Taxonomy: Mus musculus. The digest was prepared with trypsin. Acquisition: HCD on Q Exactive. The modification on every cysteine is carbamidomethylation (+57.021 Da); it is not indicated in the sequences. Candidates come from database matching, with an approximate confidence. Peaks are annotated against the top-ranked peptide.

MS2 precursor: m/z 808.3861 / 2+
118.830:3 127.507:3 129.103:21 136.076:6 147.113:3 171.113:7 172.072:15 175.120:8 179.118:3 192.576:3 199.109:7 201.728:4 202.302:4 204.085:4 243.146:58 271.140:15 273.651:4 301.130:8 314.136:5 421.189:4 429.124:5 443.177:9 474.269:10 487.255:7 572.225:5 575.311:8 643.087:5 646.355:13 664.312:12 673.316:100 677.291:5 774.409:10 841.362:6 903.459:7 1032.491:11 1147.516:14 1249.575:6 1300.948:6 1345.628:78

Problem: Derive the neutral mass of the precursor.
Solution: From (m/z − 1.00728) × 2 we get 1614.758 Da.

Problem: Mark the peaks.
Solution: 673.316 (y12 2+) | 1345.628 (y12) | 243.146 (a4) | 271.140 (b4) | 172.072 (b3) | 1147.516 (y10) | 646.355 (y6) | 664.312 (y12-H2O 2+) | 1032.491 (y9) | 474.269 (y4) | 774.409 (y7) | 443.177 (internal PTDE) | 175.120 (y1) | 575.311 (y5) | 903.459 (y8) | 199.109 (internal PT) | 171.113 (internal GL) | 314.136 (internal PTD) | 572.225 (internal PTDEE)

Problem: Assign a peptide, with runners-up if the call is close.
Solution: GGGVPTDEEQATGLER
ID confidence: 99%
Lower-ranked matches: none close

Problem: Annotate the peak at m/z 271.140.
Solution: Peak m/z 271.140 -> b4: the first 4 residues (GGGV), charge 1+.

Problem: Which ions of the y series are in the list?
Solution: y1, y4, y5, y6, y7, y8, y9, y10 and y12.

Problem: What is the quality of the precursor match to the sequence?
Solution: Using the theoretical m/z of 808.3815, one obtains an error of +5.6 ppm.